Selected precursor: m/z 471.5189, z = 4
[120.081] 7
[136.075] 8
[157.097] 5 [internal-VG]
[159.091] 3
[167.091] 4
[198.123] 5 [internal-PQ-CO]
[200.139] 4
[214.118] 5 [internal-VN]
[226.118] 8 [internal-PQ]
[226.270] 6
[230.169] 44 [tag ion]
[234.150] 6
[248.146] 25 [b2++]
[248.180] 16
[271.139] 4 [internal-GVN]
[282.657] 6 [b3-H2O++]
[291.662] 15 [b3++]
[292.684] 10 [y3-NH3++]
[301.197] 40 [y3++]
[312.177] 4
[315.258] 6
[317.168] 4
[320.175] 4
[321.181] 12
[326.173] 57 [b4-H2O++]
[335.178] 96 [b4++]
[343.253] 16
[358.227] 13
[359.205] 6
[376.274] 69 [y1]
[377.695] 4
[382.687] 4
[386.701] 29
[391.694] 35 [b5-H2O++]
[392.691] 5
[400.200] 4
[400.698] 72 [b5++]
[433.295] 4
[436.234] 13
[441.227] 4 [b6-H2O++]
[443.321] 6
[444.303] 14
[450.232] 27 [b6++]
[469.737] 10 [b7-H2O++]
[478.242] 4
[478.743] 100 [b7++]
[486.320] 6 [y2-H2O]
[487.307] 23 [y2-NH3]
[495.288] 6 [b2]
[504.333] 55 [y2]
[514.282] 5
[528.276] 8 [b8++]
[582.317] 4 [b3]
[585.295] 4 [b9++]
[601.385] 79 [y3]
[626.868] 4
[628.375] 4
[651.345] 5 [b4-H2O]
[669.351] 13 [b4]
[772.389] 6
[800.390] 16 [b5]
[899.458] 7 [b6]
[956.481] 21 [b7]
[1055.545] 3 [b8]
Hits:
* (tmt)-AH(cam)SSMVGVNLPQK(tmt), less likely, 25%
* anything else, more likely than not, 75%
Measured neutral mass: 1882.046 Da

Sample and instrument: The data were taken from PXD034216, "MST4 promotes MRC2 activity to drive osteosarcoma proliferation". The sample comes from Homo sapiens. Conditions of this sample: strain: SaOS-2; material: osteosarcoma cells; tmt mix: MST4 overexpression and empty vector control, three replicates each. Proteins were subjected to digestion with trypsin. Instrument = Orbitrap Fusion; fragmentation = HCD.